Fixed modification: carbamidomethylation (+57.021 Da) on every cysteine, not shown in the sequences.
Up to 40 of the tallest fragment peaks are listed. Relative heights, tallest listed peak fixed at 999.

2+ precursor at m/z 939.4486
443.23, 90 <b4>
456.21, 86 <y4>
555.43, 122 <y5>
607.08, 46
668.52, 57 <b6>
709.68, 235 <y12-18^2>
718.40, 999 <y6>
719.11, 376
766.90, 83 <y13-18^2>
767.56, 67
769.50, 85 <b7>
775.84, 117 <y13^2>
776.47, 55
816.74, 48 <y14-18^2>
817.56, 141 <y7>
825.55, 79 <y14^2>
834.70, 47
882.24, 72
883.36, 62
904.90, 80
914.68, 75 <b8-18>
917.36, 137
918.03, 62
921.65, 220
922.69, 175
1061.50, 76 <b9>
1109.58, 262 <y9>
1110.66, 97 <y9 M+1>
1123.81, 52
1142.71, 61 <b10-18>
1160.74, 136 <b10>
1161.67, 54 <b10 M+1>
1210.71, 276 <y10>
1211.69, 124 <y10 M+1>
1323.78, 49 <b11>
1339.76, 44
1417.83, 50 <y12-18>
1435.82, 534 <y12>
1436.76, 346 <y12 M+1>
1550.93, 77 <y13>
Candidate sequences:
1. LDVDPQTYEVYVDGEK(+8.01) - 0.99
PTMs: a heavy SILAC label on K16
Error: +0.2 ppm
Protein match: Urease subunit alpha (ureC, A6QJD0)
Position in protein: 538-553
Organism: Staphylococcus aureus
Order not shown by the fragments: L1-D2, P5-Q6, Y8-E9, D13-K16

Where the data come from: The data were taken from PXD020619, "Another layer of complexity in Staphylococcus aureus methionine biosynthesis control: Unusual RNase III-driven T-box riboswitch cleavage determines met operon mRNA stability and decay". The sample analysed here came from Staphylococcus aureus subsp. aureus str. Newman. Experimental condition: strain: Newman; material: cells; medium: chemically defined medium without methionine; treatment: methionine addition after methionine deprivation; dose: 10 mM methionine. Cleaved with trypsin. Fragments were measured at unit resolution, so match them within 0.5 m/z.